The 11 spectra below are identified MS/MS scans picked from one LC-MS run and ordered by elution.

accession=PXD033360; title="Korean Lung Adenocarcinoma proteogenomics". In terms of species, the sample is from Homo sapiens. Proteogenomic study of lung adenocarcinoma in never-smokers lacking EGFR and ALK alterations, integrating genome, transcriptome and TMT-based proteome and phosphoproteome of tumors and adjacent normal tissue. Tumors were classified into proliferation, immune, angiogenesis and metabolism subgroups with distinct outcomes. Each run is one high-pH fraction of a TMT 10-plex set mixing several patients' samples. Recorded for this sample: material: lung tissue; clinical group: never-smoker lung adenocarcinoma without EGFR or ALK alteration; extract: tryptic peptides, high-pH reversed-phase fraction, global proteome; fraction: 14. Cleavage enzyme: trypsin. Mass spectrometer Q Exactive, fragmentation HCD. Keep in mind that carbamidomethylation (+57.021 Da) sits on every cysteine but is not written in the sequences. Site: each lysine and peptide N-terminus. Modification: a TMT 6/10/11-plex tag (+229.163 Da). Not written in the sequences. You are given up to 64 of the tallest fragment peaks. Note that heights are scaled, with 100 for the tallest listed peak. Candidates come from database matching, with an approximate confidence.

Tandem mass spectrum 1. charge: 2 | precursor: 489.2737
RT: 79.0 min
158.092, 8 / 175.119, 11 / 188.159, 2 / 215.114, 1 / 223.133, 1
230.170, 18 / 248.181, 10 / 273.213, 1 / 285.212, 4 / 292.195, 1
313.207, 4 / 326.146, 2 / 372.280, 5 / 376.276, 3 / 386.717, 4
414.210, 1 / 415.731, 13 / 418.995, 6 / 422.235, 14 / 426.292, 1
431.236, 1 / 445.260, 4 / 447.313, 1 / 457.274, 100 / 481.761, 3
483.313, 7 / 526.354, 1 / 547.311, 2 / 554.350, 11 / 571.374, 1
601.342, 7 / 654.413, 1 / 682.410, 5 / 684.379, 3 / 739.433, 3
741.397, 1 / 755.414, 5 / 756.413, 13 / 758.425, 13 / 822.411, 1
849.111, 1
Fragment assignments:
y1-NH3 158.092
y1 175.119
y2-NH3 215.114
cleaved tag 230.170
y4-NH3 414.210
b2-CH4SO 426.292
y4 431.236
prec-CH4SO++ 457.274
b3-CH4SO 483.313
b3 547.311
b4-CH4SO 554.350
y6 601.342
b5-CH4SO 682.410
b6-CH4SO 739.433
Match: M[Oxidation]LGAQGR
Probability: 0.90

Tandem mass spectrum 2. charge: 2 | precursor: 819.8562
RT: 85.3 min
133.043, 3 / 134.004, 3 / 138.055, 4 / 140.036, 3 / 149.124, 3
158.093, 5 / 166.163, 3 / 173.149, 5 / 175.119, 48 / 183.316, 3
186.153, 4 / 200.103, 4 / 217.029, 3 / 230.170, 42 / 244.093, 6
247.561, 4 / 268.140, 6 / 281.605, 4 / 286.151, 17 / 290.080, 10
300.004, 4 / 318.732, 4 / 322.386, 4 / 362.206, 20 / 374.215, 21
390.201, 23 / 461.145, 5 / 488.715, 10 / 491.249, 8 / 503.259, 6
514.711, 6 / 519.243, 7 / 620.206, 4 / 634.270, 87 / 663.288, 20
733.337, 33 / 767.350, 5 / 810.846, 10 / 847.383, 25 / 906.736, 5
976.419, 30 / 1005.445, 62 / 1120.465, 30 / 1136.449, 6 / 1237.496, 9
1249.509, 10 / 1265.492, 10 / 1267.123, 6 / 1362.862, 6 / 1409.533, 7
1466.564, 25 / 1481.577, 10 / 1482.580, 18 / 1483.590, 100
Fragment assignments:
Imm-C(cam) 133.043
y1-NH3 158.093
y1 175.119
int AQ 200.103
cleaved tag 230.170
int NE 244.093
y2-NH3 286.151
int EC 290.080
a1 362.206
y3 374.215
b1 390.201
a2 491.249
y4 503.259
b2 519.243
b3 634.270
y5 663.288
b4 733.337
prec-H2O++ 810.846
b5 847.383
b6 976.419
y8 1005.445
y9 1120.465
b7 1136.449
a8 1237.496
y10 1249.509
b8 1265.492
Match: CEDVNECEAQR
Probability: 0.99

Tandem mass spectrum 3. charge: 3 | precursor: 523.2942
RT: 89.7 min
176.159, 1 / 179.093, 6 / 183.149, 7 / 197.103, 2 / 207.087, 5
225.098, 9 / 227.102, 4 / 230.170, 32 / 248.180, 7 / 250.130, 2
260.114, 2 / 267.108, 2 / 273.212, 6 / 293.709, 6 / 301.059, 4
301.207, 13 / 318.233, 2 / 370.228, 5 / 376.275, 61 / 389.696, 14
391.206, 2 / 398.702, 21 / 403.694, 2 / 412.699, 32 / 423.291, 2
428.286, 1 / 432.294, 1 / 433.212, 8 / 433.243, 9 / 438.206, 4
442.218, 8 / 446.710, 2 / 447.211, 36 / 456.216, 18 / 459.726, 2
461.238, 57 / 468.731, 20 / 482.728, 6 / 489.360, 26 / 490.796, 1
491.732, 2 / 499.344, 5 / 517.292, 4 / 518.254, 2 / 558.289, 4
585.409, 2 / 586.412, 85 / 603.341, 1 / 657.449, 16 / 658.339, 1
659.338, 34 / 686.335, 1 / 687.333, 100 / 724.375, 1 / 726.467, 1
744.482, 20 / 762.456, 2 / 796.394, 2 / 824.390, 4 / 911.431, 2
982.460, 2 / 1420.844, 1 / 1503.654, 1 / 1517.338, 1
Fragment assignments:
int HS-CO 197.103
int HS-H2O 207.087
int HS 225.098
int PE 227.102
cleaved tag 230.170
int EH 267.108
a1 273.212
y3++ 293.709
b1 301.207
y1 376.275
b5-H2O++ 403.694
b5++ 412.699
a2 433.243
b6-H2O++ 447.211
b6++ 456.216
b2 461.238
b7-H2O++ 482.728
y2 489.360
b7++ 491.732
prec-H2O+++ 517.292
b3 558.289
y3 586.412
y4 657.449
a4 659.338
b4 687.333
y5-H2O 726.467
y5 744.482
a5 796.394
b5 824.390
b6 911.431
b7 982.460
Match: ACPEHSAPIK
Probability: 0.99

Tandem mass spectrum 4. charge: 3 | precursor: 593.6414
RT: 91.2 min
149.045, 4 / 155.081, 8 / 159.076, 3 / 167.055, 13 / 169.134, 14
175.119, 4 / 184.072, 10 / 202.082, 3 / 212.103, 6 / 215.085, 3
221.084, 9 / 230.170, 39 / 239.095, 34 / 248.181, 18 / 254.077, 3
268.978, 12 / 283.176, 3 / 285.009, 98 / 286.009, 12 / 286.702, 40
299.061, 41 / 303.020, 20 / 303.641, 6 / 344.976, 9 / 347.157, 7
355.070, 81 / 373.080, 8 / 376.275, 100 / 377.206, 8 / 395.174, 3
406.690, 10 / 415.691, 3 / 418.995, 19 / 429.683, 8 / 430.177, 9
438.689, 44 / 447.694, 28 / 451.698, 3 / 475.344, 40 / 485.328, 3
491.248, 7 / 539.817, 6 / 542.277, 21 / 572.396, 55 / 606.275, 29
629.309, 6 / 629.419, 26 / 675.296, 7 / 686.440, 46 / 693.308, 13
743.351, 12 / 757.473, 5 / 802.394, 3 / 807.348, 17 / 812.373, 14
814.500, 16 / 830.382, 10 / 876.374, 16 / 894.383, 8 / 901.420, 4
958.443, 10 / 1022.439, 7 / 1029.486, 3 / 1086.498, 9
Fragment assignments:
int GGP 212.103
cleaved tag 230.170
y3++ 286.702
y1 376.275
b1 377.206
y2 475.344
b2 491.248
b3-CH4SO 542.277
y3 572.396
b3 606.275
b4-CH4SO 629.309
y4 629.419
b4-H2O 675.296
y5 686.440
b4 693.308
b5-CH4SO 743.351
y6 757.473
b5 807.348
y7 814.500
b6-CH4SO 830.382
b6-H2O 876.374
b6 894.383
b7-CH4SO 901.420
b8-CH4SO 958.443
b8 1022.439
b9-CH4SO 1029.486
b10-CH4SO 1086.498
Match: M[Oxidation]NDSNSAGAGGPVK
Probability: 0.99

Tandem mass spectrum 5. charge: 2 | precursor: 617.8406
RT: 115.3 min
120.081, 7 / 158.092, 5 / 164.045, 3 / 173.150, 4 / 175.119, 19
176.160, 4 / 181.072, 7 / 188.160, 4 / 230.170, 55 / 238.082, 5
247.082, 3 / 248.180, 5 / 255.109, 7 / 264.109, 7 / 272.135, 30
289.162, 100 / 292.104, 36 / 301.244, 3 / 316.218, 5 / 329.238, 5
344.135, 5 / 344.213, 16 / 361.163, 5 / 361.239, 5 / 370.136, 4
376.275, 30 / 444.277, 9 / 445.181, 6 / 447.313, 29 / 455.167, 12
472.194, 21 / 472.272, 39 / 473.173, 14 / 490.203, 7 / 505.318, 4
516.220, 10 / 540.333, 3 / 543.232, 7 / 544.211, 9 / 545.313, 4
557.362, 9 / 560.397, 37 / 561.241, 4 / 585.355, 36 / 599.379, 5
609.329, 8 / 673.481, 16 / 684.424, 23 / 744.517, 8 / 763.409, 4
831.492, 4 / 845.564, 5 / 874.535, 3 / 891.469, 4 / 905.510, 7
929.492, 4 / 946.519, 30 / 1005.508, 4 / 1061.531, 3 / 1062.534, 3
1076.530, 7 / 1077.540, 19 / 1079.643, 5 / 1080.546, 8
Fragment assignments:
Imm-F 120.081
y1-NH3 158.092
y1 175.119
cleaved tag 230.170
y2-NH3 272.135
y2 289.162
a1 316.218
b1 344.213
a2 444.277
b2 472.272
a3 557.362
b3 585.355
prec-NH3++ 609.329
b4 684.424
y6 763.409
b5 831.492
y7 891.469
b6-NH3 929.492
b6 946.519
Match: NQIVFDNR
Probability: 0.99

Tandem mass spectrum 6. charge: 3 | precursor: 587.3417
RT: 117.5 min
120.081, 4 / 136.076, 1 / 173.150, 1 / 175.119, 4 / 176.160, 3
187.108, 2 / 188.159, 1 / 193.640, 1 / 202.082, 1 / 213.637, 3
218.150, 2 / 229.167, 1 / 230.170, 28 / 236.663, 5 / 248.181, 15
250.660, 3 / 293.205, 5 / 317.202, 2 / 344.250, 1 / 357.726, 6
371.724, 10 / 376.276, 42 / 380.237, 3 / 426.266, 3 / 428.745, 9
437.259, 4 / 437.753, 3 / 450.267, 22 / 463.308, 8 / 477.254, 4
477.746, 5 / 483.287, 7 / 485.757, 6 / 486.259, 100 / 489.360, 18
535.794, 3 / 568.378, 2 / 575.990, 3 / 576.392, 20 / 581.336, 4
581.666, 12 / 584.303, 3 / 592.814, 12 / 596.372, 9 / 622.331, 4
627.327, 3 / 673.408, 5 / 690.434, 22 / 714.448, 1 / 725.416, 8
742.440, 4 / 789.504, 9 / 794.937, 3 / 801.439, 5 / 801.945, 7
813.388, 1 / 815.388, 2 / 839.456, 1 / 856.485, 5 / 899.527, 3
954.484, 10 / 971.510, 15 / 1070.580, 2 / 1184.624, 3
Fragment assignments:
b1++ 193.640
int NS 202.082
cleaved tag 230.170
b2++ 250.660
b4++ 371.724
y1 376.276
b5++ 428.745
b6-H2O++ 477.254
b6-NH3++ 477.746
b2-NH3 483.287
b6++ 486.259
y2 489.360
b7++ 535.794
y3 576.392
prec-H2O+++ 581.336
prec-NH3+++ 581.666
b8-NH3++ 584.303
b8++ 592.814
b3-NH3 596.372
b9-H2O++ 627.327
y4-NH3 673.408
y4 690.434
a4 714.448
b4-NH3 725.416
b4 742.440
y5 789.504
b5-NH3 839.456
b5 856.485
b6-NH3 954.484
b6 971.510
b7 1070.580
b8 1184.624
Match: RNLENDVNSLK
Probability: 0.99

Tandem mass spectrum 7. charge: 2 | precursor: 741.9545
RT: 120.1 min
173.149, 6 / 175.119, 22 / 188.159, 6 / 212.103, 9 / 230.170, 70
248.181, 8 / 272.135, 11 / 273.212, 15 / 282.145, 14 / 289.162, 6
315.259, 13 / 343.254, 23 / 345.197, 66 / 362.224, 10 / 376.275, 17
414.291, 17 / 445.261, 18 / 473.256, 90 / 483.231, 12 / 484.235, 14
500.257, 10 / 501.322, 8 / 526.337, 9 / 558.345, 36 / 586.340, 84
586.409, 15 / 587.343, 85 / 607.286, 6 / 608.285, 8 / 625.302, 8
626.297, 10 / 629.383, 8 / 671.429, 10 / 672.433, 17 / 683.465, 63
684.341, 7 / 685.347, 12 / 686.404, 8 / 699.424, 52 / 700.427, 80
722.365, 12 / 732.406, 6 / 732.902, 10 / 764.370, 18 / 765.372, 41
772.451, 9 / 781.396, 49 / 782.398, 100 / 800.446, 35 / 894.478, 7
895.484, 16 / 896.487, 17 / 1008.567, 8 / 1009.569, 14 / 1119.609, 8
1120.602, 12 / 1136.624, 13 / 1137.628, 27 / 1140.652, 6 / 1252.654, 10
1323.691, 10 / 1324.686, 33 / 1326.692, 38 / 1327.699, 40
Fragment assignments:
cleaved tag 230.170
a1 315.259
b1 343.254
y1 376.275
b2 414.291
b3 501.322
y3 586.409
b4 629.383
y4 683.465
b5 686.404
a6 772.451
b6 800.446
y9 1140.652
Match: LASQGNPPLK
Probability: 0.90
Likely co-fragmented peptide: DQLLPPSPNNR, 2+, precursor 740.41. Ions: y1 175.119, y2 289.162, b2 473.256, y4 500.257, b3 586.340, y6 684.341, b4 699.424, y7 781.396, y8 894.478

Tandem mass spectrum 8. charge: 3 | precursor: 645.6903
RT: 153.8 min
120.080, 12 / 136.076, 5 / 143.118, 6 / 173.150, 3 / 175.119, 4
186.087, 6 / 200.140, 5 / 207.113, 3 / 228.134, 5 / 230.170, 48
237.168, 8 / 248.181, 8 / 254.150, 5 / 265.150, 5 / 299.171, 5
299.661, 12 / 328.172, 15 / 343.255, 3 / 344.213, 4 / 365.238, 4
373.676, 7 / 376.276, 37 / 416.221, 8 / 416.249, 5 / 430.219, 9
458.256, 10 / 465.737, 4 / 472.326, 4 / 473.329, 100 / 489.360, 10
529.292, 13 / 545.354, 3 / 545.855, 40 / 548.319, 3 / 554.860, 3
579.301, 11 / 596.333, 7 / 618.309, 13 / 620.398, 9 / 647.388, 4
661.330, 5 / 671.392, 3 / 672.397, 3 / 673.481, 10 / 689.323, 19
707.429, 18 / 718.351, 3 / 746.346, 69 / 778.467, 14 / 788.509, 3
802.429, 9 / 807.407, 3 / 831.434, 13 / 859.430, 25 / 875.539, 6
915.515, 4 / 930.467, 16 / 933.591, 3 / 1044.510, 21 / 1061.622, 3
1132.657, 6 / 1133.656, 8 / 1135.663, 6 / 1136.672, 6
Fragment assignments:
Imm-F 120.080
int NA 186.087
int NL-CO 200.140
int NL 228.134
cleaved tag 230.170
y2++ 237.168
int IAN 299.171
b1 344.213
y1 376.276
b2 458.256
y2 473.329
b3 529.292
y3 620.398
a4 661.330
b4 689.323
y4 707.429
a5 718.351
b5 746.346
y5 778.467
a6 831.434
b6 859.430
b7 930.467
b8 1044.510
Match: NNACGIANLASFPK
Probability: 0.99

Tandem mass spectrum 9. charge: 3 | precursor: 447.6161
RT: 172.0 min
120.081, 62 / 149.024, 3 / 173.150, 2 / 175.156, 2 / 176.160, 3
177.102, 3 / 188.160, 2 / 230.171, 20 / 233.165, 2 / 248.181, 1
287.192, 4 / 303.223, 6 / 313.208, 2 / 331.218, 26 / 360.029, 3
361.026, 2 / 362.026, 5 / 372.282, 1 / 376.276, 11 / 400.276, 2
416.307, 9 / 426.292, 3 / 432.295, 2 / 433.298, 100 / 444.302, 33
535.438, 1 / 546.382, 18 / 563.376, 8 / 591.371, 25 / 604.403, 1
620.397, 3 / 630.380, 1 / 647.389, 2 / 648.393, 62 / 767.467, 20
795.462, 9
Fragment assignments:
Imm-F 120.081
cleaved tag 230.171
a1 303.223
b1 331.218
y1 376.276
a2 416.307
b2-H2O 426.292
y2 433.298
b2 444.302
y3 546.382
a3 563.376
b3 591.371
a4 620.397
b4-H2O 630.380
b4 648.393
a5 767.467
b5 795.462
Match: TLFGFLGK
Probability: 0.99

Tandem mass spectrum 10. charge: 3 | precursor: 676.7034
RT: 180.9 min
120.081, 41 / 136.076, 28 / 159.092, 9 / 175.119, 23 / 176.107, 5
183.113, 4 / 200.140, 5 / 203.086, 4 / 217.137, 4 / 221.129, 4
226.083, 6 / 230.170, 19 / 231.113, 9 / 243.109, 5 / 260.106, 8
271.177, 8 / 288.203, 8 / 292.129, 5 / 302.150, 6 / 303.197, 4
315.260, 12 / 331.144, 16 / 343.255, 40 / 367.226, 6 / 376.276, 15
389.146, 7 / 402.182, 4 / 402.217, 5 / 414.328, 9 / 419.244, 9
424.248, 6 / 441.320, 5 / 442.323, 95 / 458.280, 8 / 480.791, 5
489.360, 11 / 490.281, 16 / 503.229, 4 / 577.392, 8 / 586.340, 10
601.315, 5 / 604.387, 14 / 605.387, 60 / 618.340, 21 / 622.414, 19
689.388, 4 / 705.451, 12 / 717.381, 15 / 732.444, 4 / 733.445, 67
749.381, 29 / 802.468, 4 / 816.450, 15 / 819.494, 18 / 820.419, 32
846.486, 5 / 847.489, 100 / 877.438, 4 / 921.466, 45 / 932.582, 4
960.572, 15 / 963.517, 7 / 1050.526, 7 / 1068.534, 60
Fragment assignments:
Imm-F 120.081
Imm-Y 136.076
y1 175.119
int AM 203.086
cleaved tag 230.170
int QN 243.109
int MQ 260.106
y2-NH3 271.177
y2 288.203
int YQ 292.129
a1 315.260
int AMQ 331.144
b1 343.255
int AMQA 402.182
y3-NH3 402.217
a2 414.328
y3 419.244
b2 442.323
y4 490.281
a3 577.392
y5-NH3 601.315
b3 605.387
y5 618.340
a4 705.451
b4 733.445
y6 749.381
a5 819.494
y7 820.419
b5 847.489
y8 921.466
a6 932.582
b6 960.572
y9-H2O 1050.526
y9 1068.534
Match: LVYQNIFTAMQAMIR
Probability: 0.99

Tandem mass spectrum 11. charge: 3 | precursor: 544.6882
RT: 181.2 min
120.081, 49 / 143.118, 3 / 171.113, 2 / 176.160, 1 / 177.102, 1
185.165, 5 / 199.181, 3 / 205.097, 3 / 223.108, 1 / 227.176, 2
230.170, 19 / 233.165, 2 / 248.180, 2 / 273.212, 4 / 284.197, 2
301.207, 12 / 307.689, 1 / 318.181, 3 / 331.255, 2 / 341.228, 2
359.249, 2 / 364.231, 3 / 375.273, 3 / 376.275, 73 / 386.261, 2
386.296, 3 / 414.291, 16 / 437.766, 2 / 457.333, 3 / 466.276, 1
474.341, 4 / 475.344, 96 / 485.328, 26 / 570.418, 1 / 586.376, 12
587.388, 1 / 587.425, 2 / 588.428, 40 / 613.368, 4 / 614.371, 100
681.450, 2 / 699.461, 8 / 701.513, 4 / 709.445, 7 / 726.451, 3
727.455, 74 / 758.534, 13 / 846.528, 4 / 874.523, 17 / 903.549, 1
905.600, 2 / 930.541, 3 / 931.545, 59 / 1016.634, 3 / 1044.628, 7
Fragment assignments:
Imm-F 120.081
int GL-CO 143.118
int GL 171.113
int FG-CO 177.102
int LL-CO 199.181
int FG 205.097
int LL 227.176
cleaved tag 230.170
a1 273.212
int GLL 284.197
b1 301.207
int LFG 318.181
y1-NH3 359.249
y1 376.275
a2 386.296
b2 414.291
a3 457.333
y2 475.344
b3 485.328
y3-H2O 570.418
a4 586.376
y3 588.428
b4 614.371
a5 699.461
y4 701.513
b5-H2O 709.445
b5 727.455
y5 758.534
a6 846.528
b6 874.523
a7 903.549
y6 905.600
b7 931.545
a8 1016.634
b8 1044.628
Match: ALAELFGLLVK
Probability: 0.99